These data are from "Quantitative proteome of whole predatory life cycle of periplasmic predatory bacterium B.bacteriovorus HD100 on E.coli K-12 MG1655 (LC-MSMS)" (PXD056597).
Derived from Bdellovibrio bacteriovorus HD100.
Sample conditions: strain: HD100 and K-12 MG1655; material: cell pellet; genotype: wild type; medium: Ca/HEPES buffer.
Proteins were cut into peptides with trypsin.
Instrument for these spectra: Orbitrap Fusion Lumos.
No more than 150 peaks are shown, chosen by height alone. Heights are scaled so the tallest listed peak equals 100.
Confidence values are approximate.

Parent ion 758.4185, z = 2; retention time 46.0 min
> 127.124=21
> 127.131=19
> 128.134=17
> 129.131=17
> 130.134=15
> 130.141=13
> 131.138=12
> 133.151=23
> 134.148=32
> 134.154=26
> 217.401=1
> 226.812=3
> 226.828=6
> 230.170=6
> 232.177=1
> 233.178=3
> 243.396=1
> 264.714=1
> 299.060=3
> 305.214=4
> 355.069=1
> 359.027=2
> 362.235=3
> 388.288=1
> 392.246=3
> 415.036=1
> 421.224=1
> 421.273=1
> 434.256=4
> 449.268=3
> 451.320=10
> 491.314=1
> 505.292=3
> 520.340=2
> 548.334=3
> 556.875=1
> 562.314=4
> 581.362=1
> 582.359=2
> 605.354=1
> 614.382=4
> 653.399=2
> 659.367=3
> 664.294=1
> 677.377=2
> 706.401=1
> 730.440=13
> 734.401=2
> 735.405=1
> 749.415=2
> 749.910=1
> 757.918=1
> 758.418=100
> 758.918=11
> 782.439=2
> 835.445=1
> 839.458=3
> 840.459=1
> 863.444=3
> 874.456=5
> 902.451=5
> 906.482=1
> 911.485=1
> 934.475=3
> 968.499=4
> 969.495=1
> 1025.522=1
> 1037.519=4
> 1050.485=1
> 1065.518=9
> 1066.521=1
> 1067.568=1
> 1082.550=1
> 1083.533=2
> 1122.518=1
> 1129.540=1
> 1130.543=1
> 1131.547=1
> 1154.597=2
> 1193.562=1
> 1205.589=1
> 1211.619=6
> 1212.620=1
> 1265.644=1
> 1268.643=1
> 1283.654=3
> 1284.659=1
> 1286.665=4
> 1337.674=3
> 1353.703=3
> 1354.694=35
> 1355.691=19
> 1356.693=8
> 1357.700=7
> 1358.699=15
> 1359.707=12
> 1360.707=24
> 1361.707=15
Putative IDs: {"(tmtpro)-SVNEEAMK(tmtpro)": 0.99}
PTMs: a TMTpro tag on the N-terminus and a TMTpro tag on K8 | Chemical formula: C52[13C]14H112N12[15N]4O21S | Monoisotopic mass: 1514.8260 Da | Mass error: -2.3 ppm | Cleavages seen: 7 of 7 | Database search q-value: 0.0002 | Observed mass: 1514.822 Da
Peak annotations: 451.320: y1+, 582.359: y2+, 653.399: y3+, 782.439: y4+, 911.485: y5+, 1025.522: y6+, 392.246: b1+, 491.314: b2+, 605.354: b3+, 734.401: b4+, 863.444: b5+, 934.475: b6+, 1065.518: b7+, 706.401: a4+, 835.445: a5+, 906.482: a6+, 1037.519: a7+, 749.415: p-H2O++, 758.418: p++, 305.214: intact tag, 127.124: tag reporter, 127.131: tag reporter, 128.134: tag reporter, 129.131: tag reporter, 130.134: tag reporter, 130.141: tag reporter, 131.138: tag reporter, 133.151: tag reporter, 134.148: tag reporter, 134.154: tag reporter, 735.405: b4+ isotope, 749.910: p-H2O++ isotope, 758.918: p++ isotope, 1066.521: b7+ isotope